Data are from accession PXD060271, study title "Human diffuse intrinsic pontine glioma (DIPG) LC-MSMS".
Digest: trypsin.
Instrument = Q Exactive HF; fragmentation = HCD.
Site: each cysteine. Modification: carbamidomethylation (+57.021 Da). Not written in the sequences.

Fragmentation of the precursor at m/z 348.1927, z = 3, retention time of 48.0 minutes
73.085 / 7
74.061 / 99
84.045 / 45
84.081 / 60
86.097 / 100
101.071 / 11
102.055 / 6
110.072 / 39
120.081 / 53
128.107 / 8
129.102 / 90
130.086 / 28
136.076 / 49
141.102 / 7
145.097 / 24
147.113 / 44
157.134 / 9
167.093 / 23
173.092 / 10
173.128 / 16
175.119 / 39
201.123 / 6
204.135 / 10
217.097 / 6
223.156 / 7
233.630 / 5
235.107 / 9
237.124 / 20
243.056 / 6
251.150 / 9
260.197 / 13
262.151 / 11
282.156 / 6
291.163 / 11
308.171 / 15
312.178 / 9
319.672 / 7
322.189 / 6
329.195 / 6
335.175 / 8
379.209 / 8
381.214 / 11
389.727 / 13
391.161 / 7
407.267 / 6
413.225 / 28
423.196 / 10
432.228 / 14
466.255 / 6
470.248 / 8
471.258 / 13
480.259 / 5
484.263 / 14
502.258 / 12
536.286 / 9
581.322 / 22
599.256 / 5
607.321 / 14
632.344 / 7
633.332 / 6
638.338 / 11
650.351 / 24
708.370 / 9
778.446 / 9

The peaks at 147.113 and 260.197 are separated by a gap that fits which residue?
The residue mass of leucine or isoleucine (L/I) is 113.084, which matches the gap of 113.084.

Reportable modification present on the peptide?
None.

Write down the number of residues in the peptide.
8 amino acid residues.

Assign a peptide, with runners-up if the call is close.
TYKENFLK [99%]

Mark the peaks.
74.061 (y1++); 84.045 (imm(E-H2O)); 84.081 (imm(K-NH3)); 86.097 (imm(L/I)); 102.055 (imm(E)); 120.081 (imm(F)); 129.102 (y1-H2O); 130.086 (y1-NH3); 136.076 (imm(Y)); 147.113 (y1); 204.135 (y3++); 237.124 (a2); 260.197 (y2); 381.214 (y6-NH3++); 389.727 (y6++); 391.161 (internal ENF); 407.267 (y3); 471.258 (y7++); 632.344 (y5-H2O); 650.351 (y5); 778.446 (y6)

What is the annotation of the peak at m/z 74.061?
The identity of the m/z 74.061 peak is y1++: the last residue (K), charge 2+.